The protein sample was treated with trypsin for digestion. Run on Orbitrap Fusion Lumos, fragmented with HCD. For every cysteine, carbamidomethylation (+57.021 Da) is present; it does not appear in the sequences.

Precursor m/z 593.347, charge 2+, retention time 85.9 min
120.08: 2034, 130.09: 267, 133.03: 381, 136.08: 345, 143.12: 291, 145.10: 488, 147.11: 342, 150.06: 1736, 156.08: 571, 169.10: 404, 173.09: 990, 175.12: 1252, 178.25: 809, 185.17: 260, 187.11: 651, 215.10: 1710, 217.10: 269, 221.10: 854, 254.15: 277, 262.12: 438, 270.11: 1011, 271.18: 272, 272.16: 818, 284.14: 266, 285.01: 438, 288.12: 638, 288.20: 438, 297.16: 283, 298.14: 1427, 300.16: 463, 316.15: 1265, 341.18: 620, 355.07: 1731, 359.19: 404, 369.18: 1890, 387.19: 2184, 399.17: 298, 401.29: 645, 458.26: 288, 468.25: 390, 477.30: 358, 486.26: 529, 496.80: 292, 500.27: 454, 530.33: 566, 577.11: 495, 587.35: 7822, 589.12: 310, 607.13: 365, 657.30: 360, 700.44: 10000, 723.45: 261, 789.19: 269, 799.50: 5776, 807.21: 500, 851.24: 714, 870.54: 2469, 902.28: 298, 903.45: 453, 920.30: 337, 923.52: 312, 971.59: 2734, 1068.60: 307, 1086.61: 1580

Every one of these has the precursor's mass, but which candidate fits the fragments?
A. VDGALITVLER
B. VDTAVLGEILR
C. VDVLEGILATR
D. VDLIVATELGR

Choose B, VDTAVLGEILR. In terms of matched b and y ions, the counts are 4 for A, 14 for B, 4 for C and 4 for D.

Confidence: 99%
Labelled peaks:
  145.10 internal TA-CO
  173.09 internal TA
  175.12 y1
  187.11 a2
  215.10 b2
  254.15 internal TAV-H2O
  270.11 internal DTA-H2O
  271.18 y2-NH3
  272.16 internal TAV
  288.12 internal DTA
  288.20 y2
  298.14 b3-H2O
  300.16 internal LGE
  316.15 b3
  359.19 a4
  369.18 b4-H2O
  387.19 b4
  401.29 y3
  458.26 a5
  468.25 b5-H2O
  477.30 y9-H2O 2+
  486.26 b5
  530.33 y4
  587.35 y5
  700.44 y6
  799.50 y7
  870.54 y8
  971.59 y9
  1068.60 y10-H2O
  1086.61 y10